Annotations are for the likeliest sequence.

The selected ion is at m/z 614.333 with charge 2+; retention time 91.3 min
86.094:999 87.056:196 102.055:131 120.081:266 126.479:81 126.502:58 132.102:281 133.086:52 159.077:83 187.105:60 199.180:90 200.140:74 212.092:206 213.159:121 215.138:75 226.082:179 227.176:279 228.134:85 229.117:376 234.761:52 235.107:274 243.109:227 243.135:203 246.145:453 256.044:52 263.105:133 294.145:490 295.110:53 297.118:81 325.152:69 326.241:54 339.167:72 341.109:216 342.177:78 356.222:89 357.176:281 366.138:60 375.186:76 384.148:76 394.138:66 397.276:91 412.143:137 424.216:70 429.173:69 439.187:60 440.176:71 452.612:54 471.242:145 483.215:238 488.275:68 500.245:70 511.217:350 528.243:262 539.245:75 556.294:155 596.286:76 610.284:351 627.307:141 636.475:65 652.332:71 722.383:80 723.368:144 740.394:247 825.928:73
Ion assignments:
  132.102 y1 +L
  246.145 y2 +N
  375.186 y3 +E
  488.275 y4 +L
  429.173 b5
  528.243 b6 +V
  627.307 b7 +V
  740.394 b8 +L
  228.134 y2-H2O
  229.117 y2-NH3
  357.176 y3-H2O
  471.242 y4-NH3
  341.109 b4-NH3
  412.143 b5-NH3
  511.217 b6-NH3
  610.284 b7-NH3
  722.383 b8-H2O
  723.368 b8-NH3
  159.077 a2
  500.245 a6
  199.180 internal LL-CO
  213.159 internal VL
  215.138 internal LE-CO
  227.176 internal LL
  243.109 internal NGA
  243.135 internal LE
  326.241 internal VLL
  342.177 internal NGAV
  86.094 Imm-L/I
  87.056 Imm-N
  102.055 Imm-E
Best candidate: ADNGAVVLLENL
Probability correct: 0.99
Monoisotopic mass: 1226.6507 Da
Backbone bonds with an ion: 7 of 11
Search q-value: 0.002
Taxon: Sordaria macrospora
Order not shown by the fragments: A1-A5

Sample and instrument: The sample was taken from Sordaria macrospora. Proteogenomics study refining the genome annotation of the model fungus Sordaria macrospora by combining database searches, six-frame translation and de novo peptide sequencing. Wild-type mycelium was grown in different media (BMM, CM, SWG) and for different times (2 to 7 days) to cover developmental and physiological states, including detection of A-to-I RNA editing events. Conditions of this sample: strain: R19027 (wild type); genotype: wild type; genome: PRJNA391581; material: mycelium; time: 7 days; medium: BMM liquid medium; method: trypsin digestion, pH 8. Protease used: trypsin.